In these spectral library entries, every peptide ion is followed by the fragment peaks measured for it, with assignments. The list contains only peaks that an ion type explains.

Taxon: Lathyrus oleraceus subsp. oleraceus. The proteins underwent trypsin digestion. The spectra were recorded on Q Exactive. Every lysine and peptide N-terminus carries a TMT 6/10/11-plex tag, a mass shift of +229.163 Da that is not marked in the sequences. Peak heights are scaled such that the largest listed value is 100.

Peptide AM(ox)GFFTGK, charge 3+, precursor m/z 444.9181
120.081 | 100 <Imm-F>
230.170 | 30 <whole tag>
273.212 | 7 <a1>
301.207 | 24 <b1>
376.275 | 13 <y1>
384.244 | 8 <b2-CH4SO>
433.297 | 45 <y2>
441.266 | 29 <b3-CH4SO>
448.243 | 27 <b2>
477.269 | 10 <a3>
505.264 | 36 <b3>
516.335 | 2 <y3-H2O>
534.345 | 26 <y3>
588.334 | 11 <b4-CH4SO>
624.337 | 16 <a4>
652.332 | 11 <b4>
663.402 | 7 <y4-H2O>
681.414 | 5 <y4>
Confidence: almost certain

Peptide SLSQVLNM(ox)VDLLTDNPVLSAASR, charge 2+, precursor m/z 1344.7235
175.119 | 23 <y1>
230.170 | 69 <whole tag>
317.203 | 36 <b1>
402.291 | 29 <a2>
430.286 | 24 <b2>
491.259 | 21 <y5>
517.319 | 57 <b3>
617.382 | 33 <a4>
627.367 | 25 <b4-H2O>
645.376 | 100 <b4>
716.449 | 27 <a5>
744.445 | 63 <b5>
800.465 | 31 <y8>
857.532 | 40 <b6>
914.508 | 75 <y9>
1356.744 | 39 <y13>
Confidence: almost certain

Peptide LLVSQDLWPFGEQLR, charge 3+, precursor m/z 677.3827
120.081 | 8 <Imm-F>
159.092 | 76 <Imm-W>
175.119 | 15 <y1>
217.133 | 15 <int. PF-CO>
230.170 | 24 <whole tag>
245.128 | 6 <int. PF>
302.150 | 6 <int. PFG>
315.130 | 7 <int. GEQ>
315.259 | 11 <a1>
331.125 | 6 <int. SQD>
343.254 | 28 <b1>
416.262 | 9 <y3>
428.343 | 6 <a2>
431.192 | 7 <int. PFGE>
456.338 | 51 <b2>
527.412 | 6 <a3>
555.407 | 44 <b3>
602.325 | 21 <y5>
624.428 | 7 <b4-H2O>
642.439 | 12 <b4>
749.394 | 26 <y6>
770.498 | 6 <b5>
829.422 | 7 <y7-NH3>
846.446 | 83 <y7>
885.524 | 100 <b6>
970.612 | 6 <a7>
998.608 | 10 <b7>
1032.530 | 7 <y8>
1184.688 | 8 <b8>
Confidence: almost certain

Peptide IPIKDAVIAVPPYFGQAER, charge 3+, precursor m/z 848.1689
136.076 | 10 <Imm-Y>
175.119 | 15 <y1>
230.170 | 100 <whole tag>
315.259 | 34 <a1>
343.254 | 40 <b1>
358.176 | 7 <y3-NH3>
683.429 | 19 <int. PIKD>
690.324 | 7 <y6-NH3>
707.348 | 13 <y6>
754.467 | 15 <int. PIKDA>
853.535 | 17 <int. PIKDAV>
870.413 | 8 <y7>
967.463 | 31 <y8>
1025.676 | 72 <b5>
1047.490 | 19 <y9-NH3>
1064.516 | 76 <y9>
1096.715 | 51 <b6>
1163.587 | 9 <y10>
1167.785 | 20 <a7>
1195.783 | 62 <b7>
1234.626 | 11 <y11>
1280.870 | 7 <a8>
1308.867 | 39 <b8>
1347.709 | 8 <y12>
1379.901 | 27 <b9>
1517.817 | 9 <y14>
Confidence: almost certain